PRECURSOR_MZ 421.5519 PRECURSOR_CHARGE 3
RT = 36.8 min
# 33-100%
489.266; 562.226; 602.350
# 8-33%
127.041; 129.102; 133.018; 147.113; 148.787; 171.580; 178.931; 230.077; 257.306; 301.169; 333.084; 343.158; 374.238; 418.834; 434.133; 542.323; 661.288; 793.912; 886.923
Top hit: KTC[Carbamidomethyl]GDVLDNLK (prob. 99%)
PTMs: carbamidomethylation on C3
Calculated mass: 1261.6336 Da
Matched intensity: 76%
Bond coverage: 5 of 10
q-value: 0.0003
Source protein: Spermine synthase (SMS, P52788)
Position in protein: 235-245
What each peak is: {"129.102": "y1-H2O", "147.113": "y1", "230.077": "DN internal", "333.084": "C[Carbamidomethyl]GD internal", "343.158": "LDN internal", "374.238": "y3", "434.133": "TC[Carbamidomethyl]GD internal", "489.266": "y4", "562.226": "b5", "602.350": "y5", "661.288": "b6"}

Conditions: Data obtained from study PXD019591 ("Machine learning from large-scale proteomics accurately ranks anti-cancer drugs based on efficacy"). Sampled organism(s): Homo sapiens. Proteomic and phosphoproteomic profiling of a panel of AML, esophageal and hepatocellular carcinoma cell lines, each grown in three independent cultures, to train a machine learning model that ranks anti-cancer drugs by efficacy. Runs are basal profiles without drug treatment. Sample conditions: material: cancer cell line. The proteins were cleaved with trypsin. Tandem mass spectra were obtained on Q Exactive Plus.